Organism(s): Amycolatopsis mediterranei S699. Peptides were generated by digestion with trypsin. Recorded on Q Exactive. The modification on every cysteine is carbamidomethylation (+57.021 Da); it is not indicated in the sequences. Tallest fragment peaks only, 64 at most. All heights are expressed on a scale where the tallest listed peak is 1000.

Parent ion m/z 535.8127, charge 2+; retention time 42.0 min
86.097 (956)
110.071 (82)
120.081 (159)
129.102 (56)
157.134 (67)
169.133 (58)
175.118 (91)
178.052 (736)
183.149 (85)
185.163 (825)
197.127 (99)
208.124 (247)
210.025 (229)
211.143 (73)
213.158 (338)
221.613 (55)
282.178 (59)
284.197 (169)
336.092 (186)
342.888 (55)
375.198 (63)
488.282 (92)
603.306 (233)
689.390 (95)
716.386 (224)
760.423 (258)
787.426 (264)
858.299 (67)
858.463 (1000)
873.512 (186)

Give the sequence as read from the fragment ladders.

For precursor m/z 535.8127 and charge 2+: neutral mass 1069.611 Da.

y ladder (C-terminus first), start = water + proton (19.018):
y1 175.118: +156.100 = R
y3 375.198: +200.080 = a gap, perhaps A + E
y4 488.282: +113.084 = L/I
y5 603.306: +115.024 = D
y6 716.386: +113.080 = L/I
y7 787.426: +71.040 = A
y8 858.463: +71.037 = A
Between the last y ion and the whole peptide (MH+): 212.16 = a gap, perhaps L/I + V

Start at 1.007 (a proton) and follow the b series from the N-terminus:
b2 213.158: +212.151 = a gap, perhaps L/I + V
b3 284.197: +71.039 = A

Combined: (212.151 Da)AALDL(200.080 Da)R. These steps give only the mass of each gap. I and L are not distinguished.

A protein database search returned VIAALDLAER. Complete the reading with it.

The gap of 212.151 is VI, calculated 212.152.
The gap of 200.080 is AE, calculated 200.080.
The whole peptide comes to 1069.613 Da, against 1069.611 measured.

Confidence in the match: 99%
Fragment ions: 175.12 y1 +R, 375.20 y3 +AE, 488.28 y4 +L, 603.31 y5 +D, 716.39 y6 +L, 787.43 y7 +A, 858.46 y8 +A, 213.16 b2 +VI, 284.20 b3 +A, 185.16 a2, 86.10 immonium L/I